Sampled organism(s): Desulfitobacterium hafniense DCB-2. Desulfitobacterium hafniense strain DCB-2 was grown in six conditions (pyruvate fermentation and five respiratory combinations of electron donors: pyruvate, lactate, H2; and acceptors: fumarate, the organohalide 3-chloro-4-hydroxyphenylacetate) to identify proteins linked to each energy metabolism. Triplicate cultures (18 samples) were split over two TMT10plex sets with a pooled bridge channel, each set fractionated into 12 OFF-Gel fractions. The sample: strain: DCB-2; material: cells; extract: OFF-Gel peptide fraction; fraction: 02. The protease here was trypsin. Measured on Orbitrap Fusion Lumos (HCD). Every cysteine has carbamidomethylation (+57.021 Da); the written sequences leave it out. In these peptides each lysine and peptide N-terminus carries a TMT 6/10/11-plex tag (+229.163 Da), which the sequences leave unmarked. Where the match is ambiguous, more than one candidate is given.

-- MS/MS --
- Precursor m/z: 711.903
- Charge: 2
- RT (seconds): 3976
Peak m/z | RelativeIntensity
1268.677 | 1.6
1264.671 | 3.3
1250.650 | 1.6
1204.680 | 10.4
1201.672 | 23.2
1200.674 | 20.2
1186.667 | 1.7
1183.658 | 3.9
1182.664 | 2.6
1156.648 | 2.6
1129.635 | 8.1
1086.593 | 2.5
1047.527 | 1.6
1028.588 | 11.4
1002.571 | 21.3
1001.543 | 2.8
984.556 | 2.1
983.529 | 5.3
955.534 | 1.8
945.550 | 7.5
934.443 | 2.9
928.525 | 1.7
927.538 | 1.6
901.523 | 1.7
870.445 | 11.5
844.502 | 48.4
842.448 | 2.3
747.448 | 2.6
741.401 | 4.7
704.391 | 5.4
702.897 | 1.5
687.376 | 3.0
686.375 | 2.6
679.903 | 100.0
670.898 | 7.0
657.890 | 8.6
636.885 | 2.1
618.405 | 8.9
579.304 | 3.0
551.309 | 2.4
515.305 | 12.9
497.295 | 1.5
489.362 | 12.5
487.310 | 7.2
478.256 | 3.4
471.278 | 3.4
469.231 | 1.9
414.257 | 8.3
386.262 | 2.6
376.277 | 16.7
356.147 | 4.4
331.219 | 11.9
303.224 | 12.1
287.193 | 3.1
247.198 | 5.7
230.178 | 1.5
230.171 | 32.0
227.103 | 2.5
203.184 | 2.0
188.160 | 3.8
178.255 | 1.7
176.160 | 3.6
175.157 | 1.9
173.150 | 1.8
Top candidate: TM[Oxidation]TPEELK (very strong)
Modifications: oxidation on M2
Molecular formula: C56[13C]8H109N11[15N]2O20S
Monoisotopic mass: 1421.7842 Da
Share of listed intensity explained: 64%
Observed mass: 1421.791 Da
Order not shown by the fragments: none
Labelled peaks:
- parent-CH4SO++, 679.903
- y5, 844.502
- cleaved tag, 230.171
- y1, 376.277
- b3-CH4SO, 515.305
- y2, 489.362
- a1, 303.224
- b1, 331.219
- b6-CH4SO, 870.445
- y7-CH4SO, 1028.588
- y3, 618.405
- b2-CH4SO, 414.257
- y6, 945.550
- b7-CH4SO, 983.529
- b5-CH4SO, 741.401
- internal-PEE, 356.147
- b2, 478.256
- b3, 579.304
- b6, 934.443
- y4, 747.448
- a3, 551.309
- internal-PEEL, 469.231
- y6-NH3, 928.525
- b7, 1047.527
- y6-H2O, 927.538
- parent-H2O++, 702.897